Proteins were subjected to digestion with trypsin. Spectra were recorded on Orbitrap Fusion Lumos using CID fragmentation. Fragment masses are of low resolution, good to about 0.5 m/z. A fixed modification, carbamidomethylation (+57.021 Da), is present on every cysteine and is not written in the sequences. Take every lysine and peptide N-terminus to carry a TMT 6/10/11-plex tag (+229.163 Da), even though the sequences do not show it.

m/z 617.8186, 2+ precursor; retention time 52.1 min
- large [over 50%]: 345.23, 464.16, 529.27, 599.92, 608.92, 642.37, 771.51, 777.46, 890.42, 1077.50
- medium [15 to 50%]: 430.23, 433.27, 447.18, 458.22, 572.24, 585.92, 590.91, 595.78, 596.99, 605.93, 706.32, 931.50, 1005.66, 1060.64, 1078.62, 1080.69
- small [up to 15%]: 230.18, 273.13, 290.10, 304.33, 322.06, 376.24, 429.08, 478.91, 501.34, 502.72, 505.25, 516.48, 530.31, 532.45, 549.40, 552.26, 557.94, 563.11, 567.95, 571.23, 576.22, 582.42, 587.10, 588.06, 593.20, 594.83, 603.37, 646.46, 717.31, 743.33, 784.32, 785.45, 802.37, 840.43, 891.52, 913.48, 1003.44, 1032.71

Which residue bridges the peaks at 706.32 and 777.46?
The interval measures 71.14 and matches alanine (A), residue mass 71.04.

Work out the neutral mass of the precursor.
Evaluating 2 × (m/z − 1.00728) gives 1233.623 Da.

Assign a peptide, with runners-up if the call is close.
{"DIALECER": "99%"}

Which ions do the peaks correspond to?
304.33  y2
464.16  y3
593.20  y4
706.32  y5
777.46  y6
890.42  y7
345.23  b1
458.22  b2
529.27  b3
642.37  b4
771.51  b5
931.50  b6
1060.64  b7
447.18  y3-NH3
576.22  y4-NH3
913.48  b6-H2O
430.23  a2
501.34  a3
608.92  precursor-H2O++
530.31  b3 iso1
891.52  y7 iso1

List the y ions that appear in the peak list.
y2, y3, y4, y5, y6 and y7.

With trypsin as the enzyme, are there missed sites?
No.

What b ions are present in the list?
b1, b2, b3, b4, b5, b6 and b7.